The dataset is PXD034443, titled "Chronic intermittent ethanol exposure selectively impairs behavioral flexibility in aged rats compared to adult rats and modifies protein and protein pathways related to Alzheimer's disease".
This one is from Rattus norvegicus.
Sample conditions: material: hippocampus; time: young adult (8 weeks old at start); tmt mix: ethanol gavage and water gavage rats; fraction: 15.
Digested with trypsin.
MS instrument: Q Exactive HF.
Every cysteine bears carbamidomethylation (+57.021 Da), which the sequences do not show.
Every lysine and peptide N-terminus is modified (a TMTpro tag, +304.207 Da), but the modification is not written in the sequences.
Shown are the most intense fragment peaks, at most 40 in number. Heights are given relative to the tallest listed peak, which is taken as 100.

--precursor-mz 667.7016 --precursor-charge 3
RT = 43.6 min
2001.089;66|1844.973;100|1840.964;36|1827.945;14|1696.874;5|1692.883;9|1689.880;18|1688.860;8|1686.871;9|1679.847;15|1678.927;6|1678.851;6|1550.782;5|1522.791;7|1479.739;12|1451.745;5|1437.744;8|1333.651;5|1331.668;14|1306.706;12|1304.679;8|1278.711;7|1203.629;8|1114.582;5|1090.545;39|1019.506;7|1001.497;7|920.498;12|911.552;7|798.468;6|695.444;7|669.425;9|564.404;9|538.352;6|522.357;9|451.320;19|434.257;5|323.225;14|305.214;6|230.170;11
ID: EREQQDLEFAK
ID confidence: 99%
Modifications: only the fixed ones; Molecular formula: C75[13C]14H143N19[15N]4O28; Precursor mass error: +0.3 ppm; Share of listed intensity explained: 36%; Bonds covered: 6 of 10; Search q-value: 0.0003; Organism: Rattus norvegicus; Observed mass: 2000.083 Da; Order taken from the database: R2-D6
Annotated peaks:
ion	m/z
prec	2001.09
b6	1090.55
y1	451.32
b9	1479.74
y3	669.43
y2	522.36
b7	1203.63
a10	1522.79
y5	911.55
cleaved tag	305.21
y4	798.47
b1	434.26
a9	1451.75
b10	1550.78